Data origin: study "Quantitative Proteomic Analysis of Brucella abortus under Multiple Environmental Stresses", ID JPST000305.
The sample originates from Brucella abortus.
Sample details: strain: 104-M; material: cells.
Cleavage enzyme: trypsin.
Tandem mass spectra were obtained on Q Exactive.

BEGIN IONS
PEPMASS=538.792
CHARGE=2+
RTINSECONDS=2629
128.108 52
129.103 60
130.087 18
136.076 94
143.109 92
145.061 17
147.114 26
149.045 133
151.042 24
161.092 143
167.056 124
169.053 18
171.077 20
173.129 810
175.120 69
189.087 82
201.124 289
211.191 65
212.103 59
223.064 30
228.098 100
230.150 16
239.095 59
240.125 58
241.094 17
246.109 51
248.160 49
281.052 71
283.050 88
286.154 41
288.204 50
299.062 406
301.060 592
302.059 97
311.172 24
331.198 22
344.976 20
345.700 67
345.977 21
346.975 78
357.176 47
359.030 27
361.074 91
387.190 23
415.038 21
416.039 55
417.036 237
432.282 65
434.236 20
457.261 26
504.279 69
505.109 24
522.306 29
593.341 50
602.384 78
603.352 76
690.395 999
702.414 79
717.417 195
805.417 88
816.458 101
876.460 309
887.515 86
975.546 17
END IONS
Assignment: TVADPAAYIR
Probability: 99%
Modifications: none
Monoisotopic mass: 1075.5662 Da
Explained intensity: 42%
Cleavages seen: 7 of 9
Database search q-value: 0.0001
From protein: alcohol dehydrogenase (BruAb1_0198, Q57FH6)
Location: 221-230
Order not fixed by the main ion series: T1-V2, A7-Y8
Labelled peaks: 175.12 y1, 288.20 y2, 522.31 y4, 593.34 y5, 690.40 y6, 345.70 y6^2+, 805.42 y7, 876.46 y8, 201.12 b2, 387.19 b4, 434.24 y3-NH3, 173.13 a2, 136.08 Imm-Y